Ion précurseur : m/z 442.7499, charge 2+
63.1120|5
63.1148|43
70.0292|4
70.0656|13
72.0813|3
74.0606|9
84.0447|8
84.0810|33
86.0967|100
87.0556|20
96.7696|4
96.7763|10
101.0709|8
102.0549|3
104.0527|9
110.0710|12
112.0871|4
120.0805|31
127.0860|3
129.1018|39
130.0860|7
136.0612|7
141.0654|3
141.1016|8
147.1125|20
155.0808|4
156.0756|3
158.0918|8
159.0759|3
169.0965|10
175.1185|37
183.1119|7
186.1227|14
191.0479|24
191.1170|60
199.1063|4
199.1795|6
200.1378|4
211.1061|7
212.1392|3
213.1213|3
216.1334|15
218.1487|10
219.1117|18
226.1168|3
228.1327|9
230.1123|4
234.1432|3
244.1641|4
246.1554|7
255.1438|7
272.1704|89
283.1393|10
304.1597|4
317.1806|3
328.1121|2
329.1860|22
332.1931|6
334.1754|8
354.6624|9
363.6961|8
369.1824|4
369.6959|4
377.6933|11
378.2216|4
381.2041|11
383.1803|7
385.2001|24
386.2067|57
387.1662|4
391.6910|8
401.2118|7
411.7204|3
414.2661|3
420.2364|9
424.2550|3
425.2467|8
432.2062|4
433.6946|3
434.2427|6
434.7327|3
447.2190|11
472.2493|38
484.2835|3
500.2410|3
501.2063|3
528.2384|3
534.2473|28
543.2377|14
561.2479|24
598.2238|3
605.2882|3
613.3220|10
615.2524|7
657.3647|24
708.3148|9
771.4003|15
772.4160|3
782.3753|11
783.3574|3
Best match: INK[Carbamidomethyl]AEPR, fairly confident, 90%
Theoretical neutral mass: 883.4876 Da
Precursor error: -2.6 ppm
Explained intensity: 40%
Backbone bonds with an ion: 6 of 6
Precursor neutral mass: 883.485 Da
Order not shown by the fragments: none
Matched peaks:
70.0656  imm(P)
84.0447  imm(E-H2O)
86.0967  imm(L/I)
87.0556  imm(N)
102.0549  imm(E)
112.0871  imm(R-NH3)
158.0918  y1-NH3
175.1185  y1
200.1378  a2
211.1061  b2-NH3
228.1327  b2
255.1438  y2-NH3
272.1704  y2
329.1860  y5 2+
377.6933  y6-NH3 2+
386.2067  y6 2+
401.2118  y3
472.2493  y4
484.2835  b4
500.2410  int(NK[Carbamidomethyl]AE)
613.3220  b5
657.3647  y5
771.4003  y6

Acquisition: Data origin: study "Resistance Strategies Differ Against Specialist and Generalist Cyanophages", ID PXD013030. Recorded for this sample: organism: Synechococcus; treatment: cyanophage infection. Proteins were digested with trypsin. How were the spectra acquired? On Q Exactive, using HCD.